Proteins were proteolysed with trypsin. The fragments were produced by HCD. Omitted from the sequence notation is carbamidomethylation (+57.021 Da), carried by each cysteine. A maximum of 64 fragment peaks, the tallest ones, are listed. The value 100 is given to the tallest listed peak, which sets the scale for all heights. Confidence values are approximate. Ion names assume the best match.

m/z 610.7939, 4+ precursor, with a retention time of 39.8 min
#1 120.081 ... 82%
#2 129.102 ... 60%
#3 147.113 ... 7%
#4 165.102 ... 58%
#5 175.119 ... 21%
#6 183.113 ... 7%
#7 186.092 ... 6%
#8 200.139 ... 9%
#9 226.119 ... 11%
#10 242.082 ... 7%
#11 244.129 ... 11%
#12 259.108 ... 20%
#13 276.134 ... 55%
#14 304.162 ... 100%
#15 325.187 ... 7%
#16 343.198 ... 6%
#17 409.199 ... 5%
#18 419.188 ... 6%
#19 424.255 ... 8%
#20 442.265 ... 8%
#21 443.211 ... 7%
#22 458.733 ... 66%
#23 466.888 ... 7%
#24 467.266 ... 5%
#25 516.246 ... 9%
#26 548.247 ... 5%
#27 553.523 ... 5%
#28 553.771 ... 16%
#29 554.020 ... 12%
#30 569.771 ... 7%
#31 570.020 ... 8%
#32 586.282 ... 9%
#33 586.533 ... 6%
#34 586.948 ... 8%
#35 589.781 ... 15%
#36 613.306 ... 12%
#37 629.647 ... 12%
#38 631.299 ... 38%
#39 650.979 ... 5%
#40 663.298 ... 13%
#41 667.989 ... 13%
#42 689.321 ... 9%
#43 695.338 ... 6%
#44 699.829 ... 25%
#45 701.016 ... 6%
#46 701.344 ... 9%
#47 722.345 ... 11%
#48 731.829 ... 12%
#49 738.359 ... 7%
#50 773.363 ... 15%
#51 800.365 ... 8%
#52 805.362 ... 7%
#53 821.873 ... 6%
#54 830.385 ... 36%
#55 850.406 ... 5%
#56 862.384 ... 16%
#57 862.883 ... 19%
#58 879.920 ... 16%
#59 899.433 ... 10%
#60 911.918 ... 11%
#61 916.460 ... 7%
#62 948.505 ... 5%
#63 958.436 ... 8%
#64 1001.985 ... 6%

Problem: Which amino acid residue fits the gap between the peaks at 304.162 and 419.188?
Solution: Gap: 115.026 | Match: aspartate (D) | Residue mass: 115.027

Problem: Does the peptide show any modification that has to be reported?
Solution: Yes. To be listed: oxidation on M10.

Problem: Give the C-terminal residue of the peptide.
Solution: R, arginine.

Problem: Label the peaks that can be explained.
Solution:
  175.119 y1 +R
  304.162 y2 +E
  419.188 y3 +D
  409.199 y7^2+
  916.460 y8 +V
  458.733 y8^2+
  516.246 y9^2+ +D
  589.781 y10^2+ +F
  663.298 y11^2+ +M[+15.9949]
  731.829 y12^2+ +H
  805.362 y13^2+ +F
  862.384 y14^2+ +N
  911.918 y15^2+ +V
  650.979 y16^3+ +K
  689.321 y17^3+ +D
  722.345 y18^3+ +V
  276.134 b2 +FQ
  800.365 y7-NH3
  899.433 y8-NH3
  631.299 y11-CH4SO^2+
  699.829 y12-CH4SO^2+
  773.363 y13-CH4SO^2+
  830.385 y14-CH4SO^2+
  879.920 y15-CH4SO^2+
  259.108 b2-NH3
  244.129 internal DK
  343.198 internal VDK
  442.265 internal VDKV
  120.081 imm(F)
  862.883 y14^2+ M+1

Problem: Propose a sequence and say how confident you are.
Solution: FQVDKVNFHM[+15.9949]FDVGGQRDER 0.99

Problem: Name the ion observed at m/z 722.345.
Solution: The peak at m/z 722.345 is assigned to y18^3+, which represents the last 18 residues (VDKVNFHMFDVGGQRDER), charge 3+.

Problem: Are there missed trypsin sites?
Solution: 2: after K5 and R17.